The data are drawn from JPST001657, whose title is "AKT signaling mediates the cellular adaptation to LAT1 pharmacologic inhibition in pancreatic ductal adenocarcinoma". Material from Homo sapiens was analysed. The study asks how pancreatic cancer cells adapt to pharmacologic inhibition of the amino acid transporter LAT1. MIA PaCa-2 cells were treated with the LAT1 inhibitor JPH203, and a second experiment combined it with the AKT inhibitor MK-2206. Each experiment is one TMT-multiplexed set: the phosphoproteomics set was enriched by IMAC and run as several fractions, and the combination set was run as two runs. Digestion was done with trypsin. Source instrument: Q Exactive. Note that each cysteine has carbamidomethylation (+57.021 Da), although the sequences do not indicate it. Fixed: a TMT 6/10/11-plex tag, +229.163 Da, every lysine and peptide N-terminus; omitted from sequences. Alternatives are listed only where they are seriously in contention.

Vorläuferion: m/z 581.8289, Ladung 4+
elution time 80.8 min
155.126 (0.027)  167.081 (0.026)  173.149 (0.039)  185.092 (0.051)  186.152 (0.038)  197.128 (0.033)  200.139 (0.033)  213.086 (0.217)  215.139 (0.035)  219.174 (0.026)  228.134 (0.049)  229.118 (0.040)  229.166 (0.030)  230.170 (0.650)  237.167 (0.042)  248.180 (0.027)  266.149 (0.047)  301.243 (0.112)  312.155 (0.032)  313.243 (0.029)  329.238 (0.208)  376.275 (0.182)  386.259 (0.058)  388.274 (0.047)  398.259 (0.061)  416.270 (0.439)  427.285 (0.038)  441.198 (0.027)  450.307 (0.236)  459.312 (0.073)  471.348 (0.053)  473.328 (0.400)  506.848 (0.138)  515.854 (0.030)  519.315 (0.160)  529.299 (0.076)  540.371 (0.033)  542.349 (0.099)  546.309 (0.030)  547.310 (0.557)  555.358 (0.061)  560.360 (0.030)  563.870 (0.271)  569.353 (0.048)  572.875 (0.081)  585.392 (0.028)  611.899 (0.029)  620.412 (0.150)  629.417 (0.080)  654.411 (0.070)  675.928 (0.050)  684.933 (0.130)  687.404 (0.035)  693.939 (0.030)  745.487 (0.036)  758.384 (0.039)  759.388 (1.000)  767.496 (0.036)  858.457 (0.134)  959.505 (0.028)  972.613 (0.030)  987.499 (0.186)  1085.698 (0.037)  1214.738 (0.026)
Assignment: VSMPDVELNLKS[Phospho]PK 0.99
Modified residues: phosphorylation on S12 | Share of listed intensity explained: 81% | Cleavages seen: 8 of 13 | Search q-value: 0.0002 | Residues whose order the peaks leave open: P4-D5, L8-S12
Ion assignments: 759.388 -> b_5, 230.170 -> cleaved tag, 547.310 -> b_3, 416.270 -> b_2, 473.328 -> y_2, 563.870 -> y_6-H3PO4^2, 450.307 -> y_4-H3PO4^2, 213.086 -> int(PD), 329.238 -> b_1, 987.499 -> b_7, 376.275 -> y_1, 519.315 -> a_3, 620.412 -> y_7-H3PO4^2, 506.848 -> y_5-H3PO4^2, 858.457 -> b_6, 684.933 -> y_8-H3PO4^2, 301.243 -> a_1, 542.349 -> y_3-H3PO4, 529.299 -> b_3-H2O, 398.259 -> b_2-H2O, 471.348 -> int(LK), 185.092 -> int(PD-CO), 228.134 -> int(LN), 388.274 -> a_2, 237.167 -> y_2^2, 229.118 -> int(VE), 200.139 -> int(LN-CO), 312.155 -> y_3-NH3^2, 959.505 -> a_7, 585.392 -> int(NLK), 441.198 -> int(PDVE)